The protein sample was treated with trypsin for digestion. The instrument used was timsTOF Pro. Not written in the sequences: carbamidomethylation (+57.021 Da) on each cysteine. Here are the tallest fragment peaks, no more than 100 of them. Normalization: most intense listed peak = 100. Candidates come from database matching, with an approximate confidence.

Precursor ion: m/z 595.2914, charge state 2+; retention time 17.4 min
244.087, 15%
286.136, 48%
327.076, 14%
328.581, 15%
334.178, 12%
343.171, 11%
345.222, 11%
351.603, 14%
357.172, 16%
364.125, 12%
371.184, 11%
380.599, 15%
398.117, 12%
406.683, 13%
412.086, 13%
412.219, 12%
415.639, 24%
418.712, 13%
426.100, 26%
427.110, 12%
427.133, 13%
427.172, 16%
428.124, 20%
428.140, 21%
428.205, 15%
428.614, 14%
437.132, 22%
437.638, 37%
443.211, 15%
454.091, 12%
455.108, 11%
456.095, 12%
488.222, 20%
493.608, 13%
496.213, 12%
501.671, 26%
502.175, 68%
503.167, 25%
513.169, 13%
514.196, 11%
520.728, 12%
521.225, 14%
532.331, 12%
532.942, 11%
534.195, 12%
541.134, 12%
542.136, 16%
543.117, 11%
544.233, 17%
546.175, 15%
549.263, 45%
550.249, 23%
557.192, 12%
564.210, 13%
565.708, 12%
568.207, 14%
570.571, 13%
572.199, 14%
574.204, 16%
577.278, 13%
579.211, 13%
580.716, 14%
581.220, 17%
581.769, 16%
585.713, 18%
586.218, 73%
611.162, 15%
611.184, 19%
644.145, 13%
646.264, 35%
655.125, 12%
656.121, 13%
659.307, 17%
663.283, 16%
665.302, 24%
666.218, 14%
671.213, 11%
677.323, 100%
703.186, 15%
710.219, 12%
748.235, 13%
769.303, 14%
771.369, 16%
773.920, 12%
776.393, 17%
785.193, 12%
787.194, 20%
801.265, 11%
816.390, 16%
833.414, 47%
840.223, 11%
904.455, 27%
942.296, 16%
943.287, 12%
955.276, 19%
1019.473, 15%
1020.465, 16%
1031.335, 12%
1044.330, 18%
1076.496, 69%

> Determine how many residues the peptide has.
The peptide is 11 residues long.

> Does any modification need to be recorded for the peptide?
Modifications to report: none.

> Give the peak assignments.
549.26: y4, 677.32: y5, 776.39: y6, 833.41: y7, 904.46: y8, 1019.47: y9, 1076.50: y10, 286.14: b3, 357.17: b4, 659.31: y5-H2O, 816.39: y7-NH3

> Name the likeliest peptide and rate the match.
LGDAGVQELCK
Posterior probability: 0.99

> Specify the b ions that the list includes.
b3 and b4.

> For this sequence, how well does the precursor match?
The error is -10.6 ppm, given a calculated m/z of 595.2977.